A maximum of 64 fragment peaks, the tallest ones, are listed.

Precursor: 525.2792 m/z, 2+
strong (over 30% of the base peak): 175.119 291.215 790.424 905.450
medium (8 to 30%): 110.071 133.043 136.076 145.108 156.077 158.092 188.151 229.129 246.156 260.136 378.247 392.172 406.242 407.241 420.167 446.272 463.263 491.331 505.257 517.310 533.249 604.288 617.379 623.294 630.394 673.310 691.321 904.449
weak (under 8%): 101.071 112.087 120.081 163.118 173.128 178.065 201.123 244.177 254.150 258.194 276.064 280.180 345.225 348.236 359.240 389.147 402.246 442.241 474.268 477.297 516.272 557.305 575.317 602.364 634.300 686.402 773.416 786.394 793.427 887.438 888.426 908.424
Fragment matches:
175.12  y1
246.16  y2
359.24  y3
446.27  y4
517.31  y5
630.39  y6
790.42  y7
260.14  b1
420.17  b2
533.25  b3
604.29  b4
691.32  b5
158.09  y1-NH3
229.13  y2-NH3
673.31  b5-H2O
786.39  b6-H2O
392.17  a2
505.26  a3
516.27  precursor-H2O++
173.13  int. SI-CO
201.12  int. SI
112.09  Imm-R-NH3
133.04  Imm-C(cam)
145.11  intact tag
Proposed peptide: [iTRAQ4plex]-DC[Carbamidomethyl]LASIAR
Assignment confidence: near certain, 99%
PTMs: an iTRAQ 4-plex tag on the N-terminus and carbamidomethylation on C2
Formula: C40[13C]3H76N13[15N]O14S
Bonds covered: 7 of 7
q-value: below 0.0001
Protein match: Tubulin--tyrosine ligase-like protein 12 (Ttll12, Q3UDE2)
Position in protein: 364-371
Species: Mus musculus
Observed mass: 1048.544 Da
Order not shown by the fragments: none

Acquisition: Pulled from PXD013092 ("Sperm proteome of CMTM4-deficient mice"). The material is from Mus musculus. Conditions of this sample: material: sperm; itraq mix: Cmtm4 knockout and wild type. Proteins were digested with trypsin. Measurements were performed with Q Exactive as the instrument.